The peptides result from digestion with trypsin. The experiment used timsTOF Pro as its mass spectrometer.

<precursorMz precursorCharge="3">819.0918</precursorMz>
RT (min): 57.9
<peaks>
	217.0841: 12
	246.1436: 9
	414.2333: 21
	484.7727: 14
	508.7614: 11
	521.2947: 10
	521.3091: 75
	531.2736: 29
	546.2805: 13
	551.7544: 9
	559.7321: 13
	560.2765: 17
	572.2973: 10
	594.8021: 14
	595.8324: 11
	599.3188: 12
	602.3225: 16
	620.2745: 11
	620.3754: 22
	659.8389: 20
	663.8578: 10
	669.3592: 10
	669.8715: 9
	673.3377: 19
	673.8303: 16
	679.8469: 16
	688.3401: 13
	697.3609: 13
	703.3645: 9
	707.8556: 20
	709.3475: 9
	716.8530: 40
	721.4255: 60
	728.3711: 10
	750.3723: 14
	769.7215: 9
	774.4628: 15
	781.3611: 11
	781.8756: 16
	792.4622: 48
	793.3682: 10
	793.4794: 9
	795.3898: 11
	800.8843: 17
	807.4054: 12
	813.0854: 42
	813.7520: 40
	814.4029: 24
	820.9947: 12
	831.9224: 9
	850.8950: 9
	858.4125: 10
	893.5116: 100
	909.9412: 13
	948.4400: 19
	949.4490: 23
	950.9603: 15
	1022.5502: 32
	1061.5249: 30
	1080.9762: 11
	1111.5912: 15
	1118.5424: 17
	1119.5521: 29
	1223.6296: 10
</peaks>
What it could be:
- AKVDN[Deamidated]YKELGLNSETATVFNLK - 0.80
- none of these - 0.20
Precursor neutral mass: 2454.254 Da
Fragment annotation: 414.2333 -> b4, 521.3091 -> y4, 546.2805 -> y10-18^2, 560.2765 -> b10^2, 620.3754 -> y5, 697.3609 -> y13^2, 721.4255 -> y6, 774.4628 -> y7-18, 781.8756 -> b14^2, 792.4622 -> y7, 813.0854 -> precursor-18^3, 893.5116 -> y8, 909.9412 -> b17-17^2, 949.4490 -> b8, 1022.5502 -> y9, 1119.5521 -> b10, 1223.6296 -> y11